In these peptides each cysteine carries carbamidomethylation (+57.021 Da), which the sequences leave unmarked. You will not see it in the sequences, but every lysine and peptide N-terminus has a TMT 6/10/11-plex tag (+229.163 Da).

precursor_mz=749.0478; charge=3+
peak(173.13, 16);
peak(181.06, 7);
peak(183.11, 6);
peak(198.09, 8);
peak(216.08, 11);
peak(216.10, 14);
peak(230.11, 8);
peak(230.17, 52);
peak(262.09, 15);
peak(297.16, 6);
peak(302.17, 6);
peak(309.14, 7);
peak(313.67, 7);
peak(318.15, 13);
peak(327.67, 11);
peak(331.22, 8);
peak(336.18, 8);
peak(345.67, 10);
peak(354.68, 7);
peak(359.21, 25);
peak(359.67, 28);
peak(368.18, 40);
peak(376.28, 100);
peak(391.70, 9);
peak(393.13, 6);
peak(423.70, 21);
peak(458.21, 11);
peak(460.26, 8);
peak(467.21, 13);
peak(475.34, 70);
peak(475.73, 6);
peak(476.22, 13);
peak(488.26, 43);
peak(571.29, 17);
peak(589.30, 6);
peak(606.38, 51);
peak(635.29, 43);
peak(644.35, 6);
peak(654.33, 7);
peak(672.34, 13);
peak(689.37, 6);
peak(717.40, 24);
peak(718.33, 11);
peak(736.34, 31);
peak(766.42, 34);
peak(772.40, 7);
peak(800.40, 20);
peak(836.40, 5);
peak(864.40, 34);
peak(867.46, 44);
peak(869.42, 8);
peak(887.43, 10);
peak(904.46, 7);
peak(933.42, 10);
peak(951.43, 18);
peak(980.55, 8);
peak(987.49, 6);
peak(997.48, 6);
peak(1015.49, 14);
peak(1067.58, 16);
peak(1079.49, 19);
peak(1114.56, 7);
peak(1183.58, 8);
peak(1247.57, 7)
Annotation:
y1 376.28
y2 475.34
y3 606.38
y4 766.42
y5 867.46
y6 980.55
y7 1067.58
b1 359.21
b2 488.26
b3 635.29
b4 736.34
b5 864.40
b6 951.43
b7 1079.49
b3-CH4SO 571.29
b4-CH4SO 672.34
b4-H2O 718.33
b5-CH4SO 800.40
b6-CH4SO 887.43
b6-H2O 933.42
b7-CH4SO 1015.49
b8-CH4SO 1114.56
b9-H2O 1247.57
a1 331.22
a2 460.26
a5 836.40
QS-H2O internal 198.09
QS internal 216.10
TQ internal 230.11
TC internal 262.09
SIT internal 302.17
TCM internal 393.13
intact tag 230.17
Sequences that fit:
- EEM[Oxidation]TQSQVSITCMVK (firm)
Mass error: +0.4 ppm | Residues whose order the peaks leave open: none

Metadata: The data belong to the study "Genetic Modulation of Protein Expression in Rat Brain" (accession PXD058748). Sampled organism(s): Rattus norvegicus. Sample conditions: material: whole brain. The protease used was trypsin. Spectra from Orbitrap Fusion, fragmentation method HCD.